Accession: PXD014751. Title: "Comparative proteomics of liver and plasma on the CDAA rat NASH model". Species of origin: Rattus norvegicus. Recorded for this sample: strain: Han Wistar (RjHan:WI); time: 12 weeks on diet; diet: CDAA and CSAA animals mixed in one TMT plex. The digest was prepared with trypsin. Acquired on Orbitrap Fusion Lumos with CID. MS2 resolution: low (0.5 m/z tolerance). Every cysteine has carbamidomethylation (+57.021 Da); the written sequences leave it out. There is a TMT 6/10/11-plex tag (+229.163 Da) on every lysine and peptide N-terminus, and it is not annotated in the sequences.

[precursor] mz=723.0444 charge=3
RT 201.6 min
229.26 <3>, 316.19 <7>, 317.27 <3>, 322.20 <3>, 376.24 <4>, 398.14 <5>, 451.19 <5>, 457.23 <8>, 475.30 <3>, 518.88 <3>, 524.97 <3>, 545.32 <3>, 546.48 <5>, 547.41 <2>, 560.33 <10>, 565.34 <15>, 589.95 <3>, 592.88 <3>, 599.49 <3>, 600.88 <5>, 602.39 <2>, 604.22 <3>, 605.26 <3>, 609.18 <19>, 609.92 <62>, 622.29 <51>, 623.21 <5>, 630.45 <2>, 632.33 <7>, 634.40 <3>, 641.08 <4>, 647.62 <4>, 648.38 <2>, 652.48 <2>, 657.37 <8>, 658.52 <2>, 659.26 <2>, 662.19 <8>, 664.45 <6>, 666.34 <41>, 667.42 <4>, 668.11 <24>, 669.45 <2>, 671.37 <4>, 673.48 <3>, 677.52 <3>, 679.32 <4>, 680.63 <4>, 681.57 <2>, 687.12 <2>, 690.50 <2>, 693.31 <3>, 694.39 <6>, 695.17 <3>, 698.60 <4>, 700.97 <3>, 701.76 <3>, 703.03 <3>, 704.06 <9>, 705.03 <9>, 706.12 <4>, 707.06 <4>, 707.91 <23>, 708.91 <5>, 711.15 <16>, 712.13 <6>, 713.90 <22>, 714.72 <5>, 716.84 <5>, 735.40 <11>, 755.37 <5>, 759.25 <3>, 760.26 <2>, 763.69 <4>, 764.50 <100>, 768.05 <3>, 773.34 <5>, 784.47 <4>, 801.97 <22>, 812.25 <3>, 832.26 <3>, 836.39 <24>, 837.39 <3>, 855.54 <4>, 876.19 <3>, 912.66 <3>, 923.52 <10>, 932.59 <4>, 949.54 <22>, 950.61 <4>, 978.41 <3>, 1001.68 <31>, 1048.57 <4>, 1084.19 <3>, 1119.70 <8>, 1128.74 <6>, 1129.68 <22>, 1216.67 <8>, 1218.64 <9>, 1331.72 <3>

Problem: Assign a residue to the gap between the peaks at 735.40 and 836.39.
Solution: Gap of 100.99 observed, consistent with residue mass 101.05 for threonine (T).

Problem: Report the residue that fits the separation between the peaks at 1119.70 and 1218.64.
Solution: That is a gap of 98.94, so it matches valine (V) (residue mass 99.07).

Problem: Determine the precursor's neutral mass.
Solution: 2166.111 Da, i.e. (m/z − 1.00728) × 3.

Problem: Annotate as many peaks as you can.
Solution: 322.20 = y2+ +RF, 451.19 = y3+ +E, 565.34 = y4+ +N, 622.29 = y5+ +G, 735.40 = y6+ +I, 836.39 = y7+ +T, 949.54 = y8+ +I, 475.30 = y8++, 1048.57 = y9+ +V, 1119.70 = b8+, 560.33 = b8++, 1218.64 = b9+ +V, 609.92 = b9++, 1331.72 = b10+ +I, 666.34 = b10++, 801.97 = b13++ +TIG, 923.52 = b15++ +NE, 1001.68 = b16++ +R, 1216.67 = y11-NH3+, 707.91 = b11-H2O++, 764.50 = b12-H2O++, 623.21 = y5+ iso1, 837.39 = y7+ iso1, 950.61 = y8+ iso1

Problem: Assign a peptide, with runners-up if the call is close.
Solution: SYELPDGQVITIGNERF - 99%

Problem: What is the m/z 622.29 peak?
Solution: That peak, m/z 622.29, is y5+: the last 5 residues (GNERF), charge 1+.

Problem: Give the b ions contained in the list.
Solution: b8, b9, b10, b13, b15 and b16.